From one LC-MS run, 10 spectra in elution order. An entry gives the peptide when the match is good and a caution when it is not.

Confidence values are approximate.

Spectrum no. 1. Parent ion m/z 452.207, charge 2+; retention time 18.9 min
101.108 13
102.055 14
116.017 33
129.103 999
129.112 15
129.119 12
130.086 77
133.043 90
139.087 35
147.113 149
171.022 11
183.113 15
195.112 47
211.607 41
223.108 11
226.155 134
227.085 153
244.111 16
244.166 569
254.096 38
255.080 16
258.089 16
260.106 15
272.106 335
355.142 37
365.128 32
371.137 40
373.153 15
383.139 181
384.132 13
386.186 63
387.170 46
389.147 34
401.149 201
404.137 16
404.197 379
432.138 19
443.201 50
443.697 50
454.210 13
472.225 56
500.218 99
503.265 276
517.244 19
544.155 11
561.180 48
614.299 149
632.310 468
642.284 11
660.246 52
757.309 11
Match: C[Pyro-carbamidomethyl]KEVC[Carbamidomethyl]PK (medium, 75%); or anything else (very low, 25%)
Interpreted peaks:
- immonium K, 101.11
- immonium E, 102.06
- a1, 116.02
- y1-18, 129.10
- y1-17, 130.09
- immonium C(cam), 133.04
- y1, 147.11
- y2-18, 226.16
- a2, 244.11
- y2, 244.17
- b2-18, 254.10
- b2-17, 255.08
- internal C[Carbamidomethyl]P, 258.09
- internal VC[Carbamidomethyl], 260.11
- b2, 272.11
- internal EVC[Carbamidomethyl]-18, 371.14
- a3, 373.15
- b3-18, 383.14
- y3-18, 386.19
- y3-17, 387.17
- internal EVC[Carbamidomethyl], 389.15
- b3, 401.15
- y3, 404.20
- precursor-18(2+), 443.20
- precursor-17(2+), 443.70
- a4, 472.23
- b4, 500.22
- y4, 503.27
- internal KEVC[Carbamidomethyl], 517.24
- y5-18, 614.30
- y5, 632.31
- b5, 660.25

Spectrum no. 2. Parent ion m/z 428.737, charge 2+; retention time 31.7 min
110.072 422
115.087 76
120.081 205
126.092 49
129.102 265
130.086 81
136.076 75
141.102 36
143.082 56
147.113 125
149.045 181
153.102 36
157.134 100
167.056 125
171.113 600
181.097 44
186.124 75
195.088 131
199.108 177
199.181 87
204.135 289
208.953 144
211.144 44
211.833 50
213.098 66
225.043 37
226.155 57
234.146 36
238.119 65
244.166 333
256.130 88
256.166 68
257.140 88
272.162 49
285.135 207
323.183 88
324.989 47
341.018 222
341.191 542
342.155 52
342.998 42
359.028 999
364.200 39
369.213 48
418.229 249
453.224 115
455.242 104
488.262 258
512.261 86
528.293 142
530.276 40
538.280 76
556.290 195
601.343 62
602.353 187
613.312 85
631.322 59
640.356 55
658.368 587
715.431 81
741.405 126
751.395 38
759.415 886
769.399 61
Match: PTGIFHGK (high, 99%)
Cleavages seen: 7 of 7
Termini: one end was not made by the enzyme
Interpreted peaks:
- immonium H, 110.07
- immonium F, 120.08
- y1-18, 129.10
- y1-17, 130.09
- y1, 147.11
- a2, 171.11
- b2-18, 181.10
- y2-18, 186.12
- internal HG, 195.09
- b2, 199.11
- y2, 204.14
- b3-18, 238.12
- b3, 256.13
- internal FH-28, 257.14
- internal TGI, 272.16
- internal FH, 285.14
- y3-18, 323.18
- y3, 341.19
- internal FHG, 342.16
- b4, 369.21
- internal GIFH, 455.24
- y4, 488.26
- y5, 601.34
- y6, 658.37
- y7-18, 741.41
- y7, 759.42

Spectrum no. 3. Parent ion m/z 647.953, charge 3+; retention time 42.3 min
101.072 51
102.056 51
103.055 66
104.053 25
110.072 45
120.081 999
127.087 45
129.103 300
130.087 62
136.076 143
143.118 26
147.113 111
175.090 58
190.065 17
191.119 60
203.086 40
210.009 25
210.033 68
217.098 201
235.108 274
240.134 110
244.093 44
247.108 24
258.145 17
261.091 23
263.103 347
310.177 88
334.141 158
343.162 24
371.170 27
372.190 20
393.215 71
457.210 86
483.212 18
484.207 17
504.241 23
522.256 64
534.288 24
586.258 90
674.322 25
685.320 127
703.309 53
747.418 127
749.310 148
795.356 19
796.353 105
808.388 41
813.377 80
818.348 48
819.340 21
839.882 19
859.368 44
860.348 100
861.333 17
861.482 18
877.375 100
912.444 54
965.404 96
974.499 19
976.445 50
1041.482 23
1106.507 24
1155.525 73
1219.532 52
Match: FDAMEKNEVQYEM[Oxidation]YK isolated at M+1 (high, 99%)
Cleavages seen: 11 of 14
Interpreted peaks:
- immonium Q, 101.07
- immonium E, 102.06
- immonium M, 104.05
- immonium F, 120.08
- y1-18, 129.10
- y1-17, 130.09
- immonium Y, 136.08
- y1, 147.11
- internal AM-28, 175.09
- internal AM, 203.09
- a2, 235.11
- internal EK-18, 240.13
- internal NE, 244.09
- internal EK, 258.15
- internal ME, 261.09
- b2, 263.10
- y2, 310.18
- b3, 334.14
- internal NEV, 343.16
- internal EKN, 372.19
- y3-64, 393.22
- y3, 457.21
- b8(2+), 483.21
- y4-64, 522.26
- y4, 586.26
- y10(2+), 674.32
- y5-64, 685.32
- y5, 749.31
- y12-18(2+), 795.36
- y6-64, 813.38
- b7-18, 818.35
- b7-17, 819.34
- y13(2+), 839.88
- y6-18, 859.37
- y6-17, 860.35
- y6, 877.38
- y7-64, 912.44
- b8, 965.40
- y7, 976.45
- y9-64, 1155.53
- y9, 1219.53

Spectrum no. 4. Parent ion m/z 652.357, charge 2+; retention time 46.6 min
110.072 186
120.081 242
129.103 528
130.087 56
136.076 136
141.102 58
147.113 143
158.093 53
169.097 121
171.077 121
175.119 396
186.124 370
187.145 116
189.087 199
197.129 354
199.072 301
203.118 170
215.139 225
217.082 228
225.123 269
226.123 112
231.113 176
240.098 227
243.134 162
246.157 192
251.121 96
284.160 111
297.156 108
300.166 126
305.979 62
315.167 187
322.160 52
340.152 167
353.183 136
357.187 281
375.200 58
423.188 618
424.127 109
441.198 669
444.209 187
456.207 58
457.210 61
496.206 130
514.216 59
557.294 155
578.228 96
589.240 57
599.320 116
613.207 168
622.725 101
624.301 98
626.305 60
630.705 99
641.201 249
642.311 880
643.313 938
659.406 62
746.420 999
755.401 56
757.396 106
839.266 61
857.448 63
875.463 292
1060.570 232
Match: IEGKEPFVLDR isolated at M+1 (medium, 65%); or anything else (very low, 35%)
Interpreted peaks:
- immonium F, 120.08
- y1-17, 158.09
- y1, 175.12
- a2, 215.14
- b2-18, 225.12
- b2, 243.13
- internal EGK-18, 297.16
- internal EGK, 315.17
- internal EGKE, 444.21
- b5, 557.29
- y6, 746.42
- y7-18, 857.45
- y7, 875.46
- y9, 1060.57

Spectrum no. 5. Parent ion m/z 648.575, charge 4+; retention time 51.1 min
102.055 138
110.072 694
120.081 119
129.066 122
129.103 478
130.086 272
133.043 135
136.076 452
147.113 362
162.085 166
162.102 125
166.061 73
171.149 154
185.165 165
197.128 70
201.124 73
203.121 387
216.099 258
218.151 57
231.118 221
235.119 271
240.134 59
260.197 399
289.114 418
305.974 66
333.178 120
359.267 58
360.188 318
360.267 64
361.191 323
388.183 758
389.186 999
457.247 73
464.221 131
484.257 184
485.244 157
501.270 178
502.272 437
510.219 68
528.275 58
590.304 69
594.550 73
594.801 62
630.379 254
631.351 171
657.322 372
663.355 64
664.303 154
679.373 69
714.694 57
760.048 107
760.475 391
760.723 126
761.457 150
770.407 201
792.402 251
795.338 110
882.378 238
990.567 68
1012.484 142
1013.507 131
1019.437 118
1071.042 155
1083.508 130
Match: TNPHDVIIRPVVTEHSMAEMGEK isolated at M+1 (high, 99%)
Cleavages seen: 10 of 22
Interpreted peaks:
- immonium E, 102.06
- immonium H, 110.07
- y1-18, 129.10
- y1-17, 130.09
- y1, 147.11
- b2, 216.10
- y3, 333.18
- y4, 464.22
- y9(2+), 510.22
- y21(4+), 594.55
- y21(4+) iso1, 594.80
- b6, 664.30
- y20(3+), 760.05
- y21(3+), 792.40
- y7, 795.34
- y8, 882.38
- y9, 1019.44
- y19(2+), 1071.04

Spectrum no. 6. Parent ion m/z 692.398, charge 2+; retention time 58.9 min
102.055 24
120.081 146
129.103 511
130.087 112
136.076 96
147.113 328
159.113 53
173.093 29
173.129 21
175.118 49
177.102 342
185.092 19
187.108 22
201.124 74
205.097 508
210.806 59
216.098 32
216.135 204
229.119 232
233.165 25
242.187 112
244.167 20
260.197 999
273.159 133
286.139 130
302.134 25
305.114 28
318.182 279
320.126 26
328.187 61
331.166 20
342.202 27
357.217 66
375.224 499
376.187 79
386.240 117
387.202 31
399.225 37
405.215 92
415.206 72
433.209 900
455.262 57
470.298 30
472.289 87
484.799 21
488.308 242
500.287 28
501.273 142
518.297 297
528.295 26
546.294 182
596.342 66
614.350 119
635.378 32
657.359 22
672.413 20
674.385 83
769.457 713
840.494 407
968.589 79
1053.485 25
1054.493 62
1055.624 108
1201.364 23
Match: LDVSKAPSIPSLR isolated at M+1 (fairly high, 90%)
Cleavages seen: 8 of 12
Interpreted peaks:
- y1, 175.12
- a2, 201.12
- b2, 229.12
- internal DVS, 302.13
- b3, 328.19
- internal VSKA, 386.24
- y4-17, 455.26
- y4, 472.29
- y9(2+), 484.80
- b6-18, 596.34
- b6, 614.35
- y6, 672.41
- y7, 769.46
- y8, 840.49
- y9, 968.59
- y10, 1055.62

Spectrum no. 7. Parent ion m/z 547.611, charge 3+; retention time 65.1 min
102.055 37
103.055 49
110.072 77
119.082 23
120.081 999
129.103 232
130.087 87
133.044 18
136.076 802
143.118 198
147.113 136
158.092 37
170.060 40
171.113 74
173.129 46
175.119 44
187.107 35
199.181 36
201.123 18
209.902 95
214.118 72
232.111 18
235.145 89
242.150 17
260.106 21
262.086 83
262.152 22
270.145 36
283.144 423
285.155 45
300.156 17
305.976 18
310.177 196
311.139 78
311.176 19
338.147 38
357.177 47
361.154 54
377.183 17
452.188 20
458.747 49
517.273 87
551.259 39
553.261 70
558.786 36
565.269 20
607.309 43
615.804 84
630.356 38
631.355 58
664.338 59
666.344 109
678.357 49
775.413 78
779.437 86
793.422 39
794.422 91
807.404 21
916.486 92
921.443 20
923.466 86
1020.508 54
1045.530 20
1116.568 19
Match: FYVNAEHIINEYK isolated at M+1 (high, 99%)
Cleavages seen: 9 of 12
Interpreted peaks:
- immonium E, 102.06
- immonium H, 110.07
- immonium F, 120.08
- y1-18, 129.10
- y1-17, 130.09
- immonium Y, 136.08
- y1, 147.11
- internal VN, 214.12
- a2, 283.14
- internal VNA, 285.16
- y2, 310.18
- b2, 311.14
- internal AEH, 338.15
- internal INE, 357.18
- internal YVN, 377.18
- internal NAEH, 452.19
- y7(2+), 458.75
- y4, 553.26
- y9(2+), 558.79
- y10(2+), 615.80
- y5, 666.34
- y7, 916.49
- y8, 1045.53
- y9, 1116.57

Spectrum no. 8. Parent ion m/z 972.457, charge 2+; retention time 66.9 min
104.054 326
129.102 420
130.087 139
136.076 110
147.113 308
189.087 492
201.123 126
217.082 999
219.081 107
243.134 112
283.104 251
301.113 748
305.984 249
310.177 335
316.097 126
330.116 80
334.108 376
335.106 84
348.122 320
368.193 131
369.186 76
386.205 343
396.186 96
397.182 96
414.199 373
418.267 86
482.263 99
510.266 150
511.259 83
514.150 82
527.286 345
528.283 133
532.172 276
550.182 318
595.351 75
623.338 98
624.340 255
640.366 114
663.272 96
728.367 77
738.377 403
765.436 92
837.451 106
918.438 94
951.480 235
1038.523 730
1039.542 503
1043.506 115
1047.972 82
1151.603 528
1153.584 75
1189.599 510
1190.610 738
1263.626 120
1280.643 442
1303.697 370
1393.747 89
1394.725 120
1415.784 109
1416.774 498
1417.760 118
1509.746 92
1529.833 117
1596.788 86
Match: SEMSDIELSNVNSNLYK isolated at M+1 (high, 99%)
Cleavages seen: 12 of 16
Interpreted peaks:
- immonium M, 104.05
- y1-18, 129.10
- y1-17, 130.09
- immonium Y, 136.08
- y1, 147.11
- a2, 189.09
- internal LS, 201.12
- b2, 217.08
- internal MS, 219.08
- internal IE, 243.13
- y2, 310.18
- internal MSD-18, 316.10
- b3-18, 330.12
- internal MSD, 334.11
- b3, 348.12
- y9-17(2+), 511.26
- b5-18, 532.17
- b5, 550.18
- y5, 624.34
- b6, 663.27
- y6, 738.38
- y7, 837.45
- y8, 951.48
- y9, 1038.52
- y10, 1151.60
- y11-17, 1263.63
- y11, 1280.64
- y12, 1393.75

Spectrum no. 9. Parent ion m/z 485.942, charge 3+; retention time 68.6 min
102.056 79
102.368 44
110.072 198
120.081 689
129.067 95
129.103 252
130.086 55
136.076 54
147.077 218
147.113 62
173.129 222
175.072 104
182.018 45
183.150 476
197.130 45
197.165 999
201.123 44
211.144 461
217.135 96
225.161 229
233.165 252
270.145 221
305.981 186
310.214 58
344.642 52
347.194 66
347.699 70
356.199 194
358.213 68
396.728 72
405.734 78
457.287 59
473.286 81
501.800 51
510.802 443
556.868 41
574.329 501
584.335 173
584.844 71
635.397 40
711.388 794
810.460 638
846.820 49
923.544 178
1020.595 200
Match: SSIFPIVHTLNAR isolated at M+1 (high, 99%)
Cleavages seen: 8 of 12
Interpreted peaks:
- immonium H, 110.07
- immonium F, 120.08
- a2, 147.08
- internal SI-28, 173.13
- b2, 175.07
- internal PI-28, 183.15
- internal SI, 201.12
- internal PI, 211.14
- b3-18, 270.15
- internal PIV, 310.21
- y6-18(2+), 347.19
- y6-18(2+) iso1, 347.70
- y6(2+), 356.20
- internal IFP, 358.21
- y7-18(2+), 396.73
- y7(2+), 405.73
- y4, 473.29
- y9-18(2+), 501.80
- y9(2+), 510.80
- y5, 574.33
- y10(2+), 584.34
- y6, 711.39
- y7, 810.46
- y8, 923.54
- y9, 1020.60

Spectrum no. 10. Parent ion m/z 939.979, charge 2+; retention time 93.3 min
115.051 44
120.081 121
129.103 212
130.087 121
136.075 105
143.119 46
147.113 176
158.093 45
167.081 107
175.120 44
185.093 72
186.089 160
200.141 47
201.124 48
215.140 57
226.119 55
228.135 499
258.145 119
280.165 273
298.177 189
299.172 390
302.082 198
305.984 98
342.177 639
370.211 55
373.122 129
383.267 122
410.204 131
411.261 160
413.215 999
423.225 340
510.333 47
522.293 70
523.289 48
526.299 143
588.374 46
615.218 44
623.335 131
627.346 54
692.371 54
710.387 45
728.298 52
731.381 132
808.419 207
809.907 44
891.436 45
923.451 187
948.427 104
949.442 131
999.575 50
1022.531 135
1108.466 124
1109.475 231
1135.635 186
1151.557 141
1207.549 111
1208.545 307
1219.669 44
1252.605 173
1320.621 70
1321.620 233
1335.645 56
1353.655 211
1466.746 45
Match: [Carbamyl]-ALNALTTEVDGQTVFEK (fairly high, 90%)
Cleavages seen: 13 of 16
Interpreted peaks:
- b1, 115.05
- immonium F, 120.08
- y1-18, 129.10
- y1-17, 130.09
- y1, 147.11
- internal NA-28, 158.09
- internal NA, 186.09
- a2, 200.14
- internal TV, 201.12
- internal LT, 215.14
- b2, 228.14
- y2-18, 258.15
- internal LNA, 299.17
- b3, 342.18
- b4, 413.22
- y3, 423.23
- y4, 522.29
- b5, 526.30
- y5, 623.34
- b6, 627.35
- b7-18, 710.39
- y7, 808.42
- y8, 923.45
- y10, 1151.56
- y11, 1252.61
- y12-18, 1335.65
- y12, 1353.66
- y13, 1466.75

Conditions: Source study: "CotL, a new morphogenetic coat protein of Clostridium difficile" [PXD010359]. The analysed material came from Clostridioides difficile 630. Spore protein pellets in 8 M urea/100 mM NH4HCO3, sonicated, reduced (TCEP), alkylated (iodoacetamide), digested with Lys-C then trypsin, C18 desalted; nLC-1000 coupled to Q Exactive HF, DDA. Sample conditions: strain: 630; material: spores; extract: total spore proteins, urea 8 M. Digestion: trypsin. Instrument = Q Exactive HF; fragmentation = HCD.